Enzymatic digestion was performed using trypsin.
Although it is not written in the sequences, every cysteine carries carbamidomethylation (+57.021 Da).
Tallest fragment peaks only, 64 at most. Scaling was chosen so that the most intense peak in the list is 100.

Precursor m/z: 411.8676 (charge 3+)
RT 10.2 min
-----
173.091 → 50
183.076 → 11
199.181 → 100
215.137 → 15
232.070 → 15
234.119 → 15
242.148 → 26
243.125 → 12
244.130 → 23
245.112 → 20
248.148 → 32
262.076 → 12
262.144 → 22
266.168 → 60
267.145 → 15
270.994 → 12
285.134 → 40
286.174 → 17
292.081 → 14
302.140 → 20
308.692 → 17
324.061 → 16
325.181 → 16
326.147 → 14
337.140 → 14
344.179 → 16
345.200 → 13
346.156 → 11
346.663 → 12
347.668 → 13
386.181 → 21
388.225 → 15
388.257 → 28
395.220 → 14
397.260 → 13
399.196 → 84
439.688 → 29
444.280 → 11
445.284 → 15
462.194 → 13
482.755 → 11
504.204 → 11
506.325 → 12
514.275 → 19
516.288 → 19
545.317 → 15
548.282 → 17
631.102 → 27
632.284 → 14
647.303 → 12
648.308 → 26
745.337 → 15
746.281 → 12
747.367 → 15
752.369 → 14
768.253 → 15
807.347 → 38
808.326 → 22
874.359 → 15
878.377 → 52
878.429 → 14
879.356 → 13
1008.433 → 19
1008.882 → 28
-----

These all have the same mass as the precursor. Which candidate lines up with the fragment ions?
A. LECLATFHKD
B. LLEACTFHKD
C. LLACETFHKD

Option B.

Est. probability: 0.98
Peak labels: 199.18 -> a2, 244.13 -> y2-H2O, 245.11 -> y2-NH3, 262.14 -> y2, 386.18 -> int(TFH), 399.20 -> y3, 439.69 -> y7++, 504.20 -> y8++, 514.28 -> int(TFHK), 647.30 -> y5, 807.35 -> y6, 878.38 -> y7